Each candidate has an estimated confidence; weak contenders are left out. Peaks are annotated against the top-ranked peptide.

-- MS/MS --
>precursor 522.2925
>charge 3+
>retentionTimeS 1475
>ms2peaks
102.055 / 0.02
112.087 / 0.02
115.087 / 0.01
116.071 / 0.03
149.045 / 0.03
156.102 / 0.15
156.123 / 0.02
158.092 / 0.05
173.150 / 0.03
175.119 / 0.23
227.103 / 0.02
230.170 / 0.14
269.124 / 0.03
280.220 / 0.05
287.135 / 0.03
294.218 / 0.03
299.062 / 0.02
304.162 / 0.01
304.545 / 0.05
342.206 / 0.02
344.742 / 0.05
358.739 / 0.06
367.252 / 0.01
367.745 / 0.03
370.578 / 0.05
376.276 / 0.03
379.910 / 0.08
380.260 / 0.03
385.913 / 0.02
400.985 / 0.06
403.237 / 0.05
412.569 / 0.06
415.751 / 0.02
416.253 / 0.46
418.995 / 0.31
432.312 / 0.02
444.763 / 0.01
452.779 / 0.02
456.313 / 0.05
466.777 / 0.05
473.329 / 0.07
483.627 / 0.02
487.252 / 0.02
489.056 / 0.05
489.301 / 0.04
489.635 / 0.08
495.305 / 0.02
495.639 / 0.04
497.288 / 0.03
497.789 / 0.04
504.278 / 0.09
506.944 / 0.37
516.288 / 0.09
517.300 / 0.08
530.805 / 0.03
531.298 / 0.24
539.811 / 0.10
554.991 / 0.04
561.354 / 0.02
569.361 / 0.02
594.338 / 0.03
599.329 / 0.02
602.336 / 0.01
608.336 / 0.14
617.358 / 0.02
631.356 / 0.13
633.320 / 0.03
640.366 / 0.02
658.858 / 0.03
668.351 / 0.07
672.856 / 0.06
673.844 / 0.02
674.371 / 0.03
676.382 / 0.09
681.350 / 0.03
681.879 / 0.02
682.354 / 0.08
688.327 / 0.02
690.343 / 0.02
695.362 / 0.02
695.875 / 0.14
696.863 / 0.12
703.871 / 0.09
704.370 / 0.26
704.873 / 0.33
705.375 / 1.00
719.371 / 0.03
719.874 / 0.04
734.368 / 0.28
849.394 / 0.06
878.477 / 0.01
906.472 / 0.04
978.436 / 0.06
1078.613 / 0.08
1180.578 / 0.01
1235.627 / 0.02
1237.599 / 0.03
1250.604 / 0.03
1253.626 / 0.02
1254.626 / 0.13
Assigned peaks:
175.119	y1
304.162	y2
504.278	y3
633.320	y4
734.368	y5
849.394	y6
978.436	y7
294.218	b1^2
358.739	b2^2
416.253	b3^2
466.777	b4^2
531.298	b5^2
631.356	b6^2
695.875	b7^2
158.092	y1-17
287.135	y2-17
487.252	y3-17
516.288	prec-18^3
102.055	imm E
112.087	imm R-17
230.170	intact tag
Putative IDs:
* [+229.1629]-K[+229.1629]EDTEK[+72.0211]ER [75%]
Precursor neutral mass: 1563.856 Da

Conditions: Species of origin: Mus musculus. Experimental condition: strain: C57BL/6J; material: quadriceps muscle; extract: TiO2 phosphopeptide enrichment (acetyl-lysine flow-through); sex: male; mixed groups: young, aged, aged + Corylin, pooled reference. Proteolysis was carried out with trypsin. Run on Orbitrap Fusion Lumos.